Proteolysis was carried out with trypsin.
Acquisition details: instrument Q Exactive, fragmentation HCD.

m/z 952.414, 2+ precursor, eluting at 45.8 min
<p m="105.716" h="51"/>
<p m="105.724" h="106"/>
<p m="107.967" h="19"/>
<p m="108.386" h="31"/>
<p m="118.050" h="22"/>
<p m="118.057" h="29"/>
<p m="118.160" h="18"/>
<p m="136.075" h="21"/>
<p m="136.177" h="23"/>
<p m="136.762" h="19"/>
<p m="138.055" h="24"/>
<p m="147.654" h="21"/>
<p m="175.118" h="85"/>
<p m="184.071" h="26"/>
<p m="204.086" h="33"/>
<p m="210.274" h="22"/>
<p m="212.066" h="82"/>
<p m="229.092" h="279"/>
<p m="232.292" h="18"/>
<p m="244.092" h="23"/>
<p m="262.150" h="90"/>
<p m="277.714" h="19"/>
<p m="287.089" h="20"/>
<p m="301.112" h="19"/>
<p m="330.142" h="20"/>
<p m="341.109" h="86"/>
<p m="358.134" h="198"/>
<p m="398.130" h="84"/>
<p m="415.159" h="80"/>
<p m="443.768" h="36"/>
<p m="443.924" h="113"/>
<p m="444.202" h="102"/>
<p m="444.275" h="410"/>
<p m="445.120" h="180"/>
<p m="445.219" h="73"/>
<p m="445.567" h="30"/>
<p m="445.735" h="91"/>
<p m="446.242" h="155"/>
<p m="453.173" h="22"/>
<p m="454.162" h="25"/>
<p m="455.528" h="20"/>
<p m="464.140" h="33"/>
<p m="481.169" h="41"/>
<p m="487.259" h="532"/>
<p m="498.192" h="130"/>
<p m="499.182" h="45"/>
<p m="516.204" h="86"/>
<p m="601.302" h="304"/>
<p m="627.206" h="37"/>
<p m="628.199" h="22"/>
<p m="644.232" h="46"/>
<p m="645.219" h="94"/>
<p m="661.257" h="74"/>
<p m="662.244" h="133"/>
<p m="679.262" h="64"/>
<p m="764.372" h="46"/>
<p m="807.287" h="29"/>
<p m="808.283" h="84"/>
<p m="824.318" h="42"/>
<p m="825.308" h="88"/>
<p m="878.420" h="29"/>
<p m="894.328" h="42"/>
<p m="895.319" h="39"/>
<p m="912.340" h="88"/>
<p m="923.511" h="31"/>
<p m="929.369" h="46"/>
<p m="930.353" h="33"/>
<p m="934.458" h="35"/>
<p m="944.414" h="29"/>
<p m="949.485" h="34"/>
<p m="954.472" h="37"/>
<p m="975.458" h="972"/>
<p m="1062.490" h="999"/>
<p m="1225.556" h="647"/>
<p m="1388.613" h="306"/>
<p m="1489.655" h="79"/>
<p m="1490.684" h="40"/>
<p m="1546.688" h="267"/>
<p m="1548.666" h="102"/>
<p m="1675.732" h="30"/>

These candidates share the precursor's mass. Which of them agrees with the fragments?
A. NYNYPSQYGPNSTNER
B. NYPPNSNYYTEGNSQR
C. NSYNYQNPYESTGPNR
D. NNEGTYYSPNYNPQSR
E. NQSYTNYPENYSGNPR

Pick D, NNEGTYYSPNYNPQSR.

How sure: 99%
Assignments:
| m/z | ion |
|---|---|
| 1062.490 | y9 |
| 975.458 | y8 |
| 1225.556 | y10 |
| 487.259 | y4 |
| 1388.613 | y11 |
| 601.302 | y5 |
| 229.092 | b2 |
| 1546.688 | y13 |
| 358.134 | b3 |
| 662.244 | b6-NH3 |
| 498.192 | b5-H2O |
| 262.150 | y2 |
| 912.340 | b8-NH3 |
| 825.308 | b7-NH3 |
| 341.109 | b3-NH3 |
| 516.204 | b5 |
| 175.118 | y1 |
| 398.130 | b4-NH3 |
| 212.066 | b2-NH3 |
| 415.159 | b4 |
| 1489.655 | y12 |
| 661.257 | b6-H2O |
| 679.262 | b6 |
| 764.372 | y6 |
| 929.369 | b8 |
| 499.182 | b5-NH3 |
| 824.318 | b7-H2O |
| 1675.732 | y14 |
| 878.420 | y7 |
| 244.092 | internal NE |
| 136.075 | immonium Y |
| 330.142 | a3 |
| 301.112 | internal NEG |